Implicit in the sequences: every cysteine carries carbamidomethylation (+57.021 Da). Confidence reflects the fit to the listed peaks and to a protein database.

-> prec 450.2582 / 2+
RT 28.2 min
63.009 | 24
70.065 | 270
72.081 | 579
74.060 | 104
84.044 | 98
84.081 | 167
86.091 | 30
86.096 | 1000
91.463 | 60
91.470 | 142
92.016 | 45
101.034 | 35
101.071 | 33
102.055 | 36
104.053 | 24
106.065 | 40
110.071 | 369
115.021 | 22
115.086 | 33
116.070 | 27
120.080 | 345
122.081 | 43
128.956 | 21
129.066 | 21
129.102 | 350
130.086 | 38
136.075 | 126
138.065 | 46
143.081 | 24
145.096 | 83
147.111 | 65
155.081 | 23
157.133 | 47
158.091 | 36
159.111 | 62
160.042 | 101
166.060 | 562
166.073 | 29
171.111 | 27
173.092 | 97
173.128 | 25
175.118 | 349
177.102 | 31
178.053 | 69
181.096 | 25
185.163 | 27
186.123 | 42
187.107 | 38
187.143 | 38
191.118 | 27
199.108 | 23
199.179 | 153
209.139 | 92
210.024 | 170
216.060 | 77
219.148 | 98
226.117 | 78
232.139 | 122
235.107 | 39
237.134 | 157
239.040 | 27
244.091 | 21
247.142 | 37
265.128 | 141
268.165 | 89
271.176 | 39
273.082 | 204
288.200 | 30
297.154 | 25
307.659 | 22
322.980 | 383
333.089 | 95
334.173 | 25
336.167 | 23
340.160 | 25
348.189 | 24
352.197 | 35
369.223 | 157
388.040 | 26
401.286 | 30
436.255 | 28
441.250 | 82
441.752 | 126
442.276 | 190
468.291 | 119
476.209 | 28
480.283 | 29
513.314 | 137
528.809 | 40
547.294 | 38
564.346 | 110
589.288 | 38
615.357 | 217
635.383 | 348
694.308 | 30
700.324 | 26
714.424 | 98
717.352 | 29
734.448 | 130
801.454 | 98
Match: (+27.99)-HVAYIIR (85%) / another sequence or form (15%)
Mods: formylation on the N-terminus
Error: -0.7 ppm
Share of listed intensity explained: 41%
Cleavages seen: 6 of 6
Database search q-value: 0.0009
Observed mass: 898.502 Da
Peak labels:
86.096,immonium L/I
72.081,immonium V
166.060,b1
110.071,immonium H
175.118,y1
635.383,y5
237.134,a2
265.128,b2
734.448,y6
136.075,immonium Y
564.346,y4
441.250,parent-H2O++
138.065,a1
235.107,internal-AY
271.176,y2-NH3
158.091,y1-NH3
288.200,y2
401.286,y3
171.111,internal-VA
334.173,internal-VAY
348.189,internal-AYI
336.167,b3

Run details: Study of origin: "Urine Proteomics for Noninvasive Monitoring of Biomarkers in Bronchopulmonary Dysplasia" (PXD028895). Sample organism: Homo sapiens. Sample conditions: material: urine; time: within 72 hours of birth; extract: MStern Blotting tryptic digest. Protease for the digest: trypsin. Measured on Q Exactive (HCD).